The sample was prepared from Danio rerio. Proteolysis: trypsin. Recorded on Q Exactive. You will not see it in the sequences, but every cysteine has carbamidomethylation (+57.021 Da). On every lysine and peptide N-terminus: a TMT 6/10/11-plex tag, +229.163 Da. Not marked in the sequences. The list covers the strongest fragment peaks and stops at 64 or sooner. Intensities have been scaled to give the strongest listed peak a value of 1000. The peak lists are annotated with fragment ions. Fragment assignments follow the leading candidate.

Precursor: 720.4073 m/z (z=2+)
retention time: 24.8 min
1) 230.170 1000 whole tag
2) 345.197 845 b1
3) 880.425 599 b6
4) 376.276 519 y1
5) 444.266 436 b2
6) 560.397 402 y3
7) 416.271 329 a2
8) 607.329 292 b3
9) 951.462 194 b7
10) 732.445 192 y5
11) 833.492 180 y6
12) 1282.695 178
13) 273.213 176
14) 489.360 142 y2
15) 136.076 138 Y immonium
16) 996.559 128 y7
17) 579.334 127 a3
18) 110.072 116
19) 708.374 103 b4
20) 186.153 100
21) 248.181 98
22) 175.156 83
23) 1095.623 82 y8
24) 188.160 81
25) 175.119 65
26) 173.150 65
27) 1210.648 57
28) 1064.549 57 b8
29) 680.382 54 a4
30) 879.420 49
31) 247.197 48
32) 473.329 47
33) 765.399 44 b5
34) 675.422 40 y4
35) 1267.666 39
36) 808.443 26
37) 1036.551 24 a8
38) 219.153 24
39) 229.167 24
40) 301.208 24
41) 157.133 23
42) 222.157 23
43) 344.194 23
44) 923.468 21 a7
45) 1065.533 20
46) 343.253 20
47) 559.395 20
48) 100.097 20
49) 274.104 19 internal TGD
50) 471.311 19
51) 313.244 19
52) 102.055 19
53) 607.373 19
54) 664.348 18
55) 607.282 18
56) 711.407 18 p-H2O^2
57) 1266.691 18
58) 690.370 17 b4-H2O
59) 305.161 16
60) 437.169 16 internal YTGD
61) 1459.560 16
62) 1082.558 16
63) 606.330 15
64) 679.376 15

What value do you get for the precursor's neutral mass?
It comes to 1438.800 Da, via (m/z − 1.00728) × 2.

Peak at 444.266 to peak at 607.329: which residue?
The two peaks differ by 163.063; this matches tyrosine (Y), residue mass 163.063.

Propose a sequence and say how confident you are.
1. DVYTGDALK, 0.99

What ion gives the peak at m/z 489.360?
For m/z 489.360, the assignment is y2: the last 2 residues (LK), charge 1+.